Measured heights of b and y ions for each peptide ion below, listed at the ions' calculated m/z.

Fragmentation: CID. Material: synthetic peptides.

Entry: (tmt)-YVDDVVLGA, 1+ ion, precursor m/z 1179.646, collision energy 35
```text
(393.234) 30 = b1
(492.302) 40 = b2
(607.329) 220 = b3
(722.356) 599 = b4
(821.424) 519 = b5
(920.493) 939 = b6
(1033.577) 999 = b7
(1090.598) 320 = b8
```

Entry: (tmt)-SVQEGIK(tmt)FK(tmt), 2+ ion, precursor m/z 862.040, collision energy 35
```text
(317.202) 190 = b1
(376.276) 240 = y1
(416.271) 210 = b2
(497.347) 20 = y4^2
(523.344) 370 = y2
(525.857) 539 = y5^2
(544.329) 260 = b3
(590.379) 90 = y6^2
(600.871) 190 = b7^2
(654.408) 180 = y7^2
(673.372) 639 = b4
(674.405) 420 = b8^2
(703.942) 160 = y8^2
(730.393) 320 = b5
(843.477) 539 = b6
(880.602) 500 = y3
(993.686) 80 = y4
(1050.708) 999 = y5
(1179.750) 340 = y6
(1200.735) 350 = b7
(1307.809) 370 = y7
(1347.804) 270 = b8
(1406.877) 130 = y8
```

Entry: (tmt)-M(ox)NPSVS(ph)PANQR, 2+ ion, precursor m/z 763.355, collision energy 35
```text
(303.178) 30 = y2
(376.658) 20 = y6^2
(377.206) 30 = b1
(417.220) 40 = y3
(488.258) 10 = y4
(491.249) 80 = b2
(575.256) 10 = y10^2
(585.310) 999 = y5
(588.301) 10 = b3
(675.333) 50 = b4
(752.309) 30 = y6
(774.402) 60 = b5
(851.377) 20 = y7
(938.409) 50 = y8
(941.400) 20 = b6
(1035.462) 70 = y9
(1109.490) 30 = b8
(1149.505) 20 = y10
(1223.533) 30 = b9
(1351.591) 20 = b10
```

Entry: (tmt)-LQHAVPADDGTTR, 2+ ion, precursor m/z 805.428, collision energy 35
```text
(276.167) 200 = y2
(343.254) 130 = b1
(416.693) 70 = y8^2
(434.236) 789 = y4
(471.313) 250 = b2
(473.787) 30 = b7^2
(531.301) 50 = b8^2
(549.263) 739 = y5
(570.276) 10 = y11^2
(588.814) 10 = b9^2
(608.372) 200 = b3
(617.325) 20 = b10^2
(634.305) 20 = y12^2
(664.290) 70 = y6
(679.409) 370 = b4
(718.373) 10 = b12^2
(735.327) 20 = y7
(778.477) 999 = b5
(832.380) 709 = y8
(875.530) 20 = b6
(931.448) 220 = y9
(946.567) 30 = b7
(1002.485) 230 = y10
(1061.594) 609 = b8
(1139.544) 230 = y11
(1176.621) 569 = b9
(1233.642) 30 = b10
(1267.603) 110 = y12
(1334.690) 10 = b11
(1435.738) 60 = b12
```

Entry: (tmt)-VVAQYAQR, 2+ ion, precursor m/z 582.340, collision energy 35
```text
(175.119) 120 = y1
(269.143) 50 = y4^2
(303.178) 40 = y2
(329.239) 509 = b1
(374.215) 70 = y3
(428.307) 270 = b2
(499.344) 240 = b3
(537.278) 150 = y4
(627.403) 529 = b4
(665.337) 110 = y5
(736.374) 460 = y6
(790.466) 340 = b5
(835.442) 999 = y7
(861.503) 400 = b6
(989.562) 320 = b7
```